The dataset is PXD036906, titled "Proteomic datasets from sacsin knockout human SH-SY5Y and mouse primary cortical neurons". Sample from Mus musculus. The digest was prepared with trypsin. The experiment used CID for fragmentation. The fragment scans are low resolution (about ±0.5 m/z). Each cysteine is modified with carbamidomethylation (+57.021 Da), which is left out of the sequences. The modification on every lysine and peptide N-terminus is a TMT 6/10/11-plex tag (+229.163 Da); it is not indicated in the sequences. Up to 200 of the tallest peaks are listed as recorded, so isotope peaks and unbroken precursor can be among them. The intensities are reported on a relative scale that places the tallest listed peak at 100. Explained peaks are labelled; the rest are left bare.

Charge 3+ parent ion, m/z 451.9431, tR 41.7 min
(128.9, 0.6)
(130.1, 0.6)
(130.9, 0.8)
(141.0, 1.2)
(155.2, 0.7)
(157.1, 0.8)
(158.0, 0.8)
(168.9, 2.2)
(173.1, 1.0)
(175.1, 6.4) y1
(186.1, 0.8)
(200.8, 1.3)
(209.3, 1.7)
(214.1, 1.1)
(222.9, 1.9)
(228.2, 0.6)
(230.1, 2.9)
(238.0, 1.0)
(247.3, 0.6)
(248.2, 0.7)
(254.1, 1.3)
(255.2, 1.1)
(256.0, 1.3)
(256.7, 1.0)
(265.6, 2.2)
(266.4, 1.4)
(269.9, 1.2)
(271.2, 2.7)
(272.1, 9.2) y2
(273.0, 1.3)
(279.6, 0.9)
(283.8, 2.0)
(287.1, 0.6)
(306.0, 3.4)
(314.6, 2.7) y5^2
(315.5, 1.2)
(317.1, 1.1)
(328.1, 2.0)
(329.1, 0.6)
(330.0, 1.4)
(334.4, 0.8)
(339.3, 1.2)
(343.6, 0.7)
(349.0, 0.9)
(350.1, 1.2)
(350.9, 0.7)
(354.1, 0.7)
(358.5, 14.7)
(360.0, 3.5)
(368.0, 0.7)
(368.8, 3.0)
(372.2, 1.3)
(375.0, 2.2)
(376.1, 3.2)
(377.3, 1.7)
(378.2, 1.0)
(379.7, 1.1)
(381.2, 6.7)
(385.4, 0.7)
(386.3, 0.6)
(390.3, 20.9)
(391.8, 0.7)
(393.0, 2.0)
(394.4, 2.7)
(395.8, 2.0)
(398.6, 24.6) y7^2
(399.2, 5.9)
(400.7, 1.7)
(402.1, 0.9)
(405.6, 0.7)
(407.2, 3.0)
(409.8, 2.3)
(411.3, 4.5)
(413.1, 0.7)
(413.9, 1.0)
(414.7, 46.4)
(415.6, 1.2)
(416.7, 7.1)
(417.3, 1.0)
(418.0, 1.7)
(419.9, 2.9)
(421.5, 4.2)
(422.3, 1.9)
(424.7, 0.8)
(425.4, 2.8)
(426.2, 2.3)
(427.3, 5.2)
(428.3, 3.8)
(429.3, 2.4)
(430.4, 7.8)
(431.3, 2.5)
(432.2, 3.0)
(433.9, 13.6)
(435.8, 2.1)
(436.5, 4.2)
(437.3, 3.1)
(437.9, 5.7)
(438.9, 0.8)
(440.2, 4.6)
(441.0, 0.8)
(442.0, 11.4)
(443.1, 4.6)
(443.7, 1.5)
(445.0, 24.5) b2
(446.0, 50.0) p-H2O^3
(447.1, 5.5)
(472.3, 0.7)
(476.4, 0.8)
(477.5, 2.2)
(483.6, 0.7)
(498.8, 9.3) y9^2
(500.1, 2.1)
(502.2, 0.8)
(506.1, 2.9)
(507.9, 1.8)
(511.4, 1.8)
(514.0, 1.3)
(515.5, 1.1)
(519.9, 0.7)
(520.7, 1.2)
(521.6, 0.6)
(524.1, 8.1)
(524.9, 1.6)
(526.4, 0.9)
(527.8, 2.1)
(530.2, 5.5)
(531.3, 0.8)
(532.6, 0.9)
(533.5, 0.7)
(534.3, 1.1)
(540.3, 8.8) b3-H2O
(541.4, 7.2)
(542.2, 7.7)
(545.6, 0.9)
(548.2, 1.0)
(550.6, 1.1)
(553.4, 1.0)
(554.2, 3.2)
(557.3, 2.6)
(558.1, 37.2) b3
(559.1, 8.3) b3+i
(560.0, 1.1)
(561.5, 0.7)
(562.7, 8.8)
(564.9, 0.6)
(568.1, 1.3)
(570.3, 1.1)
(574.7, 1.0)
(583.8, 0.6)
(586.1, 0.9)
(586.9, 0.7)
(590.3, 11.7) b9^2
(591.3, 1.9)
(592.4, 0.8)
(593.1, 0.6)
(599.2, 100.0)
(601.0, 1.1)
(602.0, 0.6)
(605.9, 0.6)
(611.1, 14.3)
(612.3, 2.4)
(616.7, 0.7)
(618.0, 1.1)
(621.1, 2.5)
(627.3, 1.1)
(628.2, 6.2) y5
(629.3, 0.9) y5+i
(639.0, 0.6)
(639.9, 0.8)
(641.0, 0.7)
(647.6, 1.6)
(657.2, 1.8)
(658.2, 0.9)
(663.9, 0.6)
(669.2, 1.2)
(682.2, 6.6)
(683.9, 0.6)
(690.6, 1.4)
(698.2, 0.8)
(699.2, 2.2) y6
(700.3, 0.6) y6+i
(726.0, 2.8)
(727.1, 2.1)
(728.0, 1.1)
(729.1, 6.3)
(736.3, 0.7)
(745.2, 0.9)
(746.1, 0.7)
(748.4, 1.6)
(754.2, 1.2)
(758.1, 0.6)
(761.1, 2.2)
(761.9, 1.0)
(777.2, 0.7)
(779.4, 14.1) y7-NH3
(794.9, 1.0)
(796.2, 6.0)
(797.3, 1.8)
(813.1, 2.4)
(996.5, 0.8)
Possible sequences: {"QSLPASIRPR": 0.99}
Formula: C56[13C]4H105N18[15N]O16
Mass error: -1.2 ppm
Cleavages seen: 7 of 9
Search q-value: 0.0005
Source protein: MAP7 domain-containing protein 1 (Map7d1, A2AJI0)
Location: 443-452
Neutral mass: 1352.807 Da
Order not fixed by the main ion series: S6-R8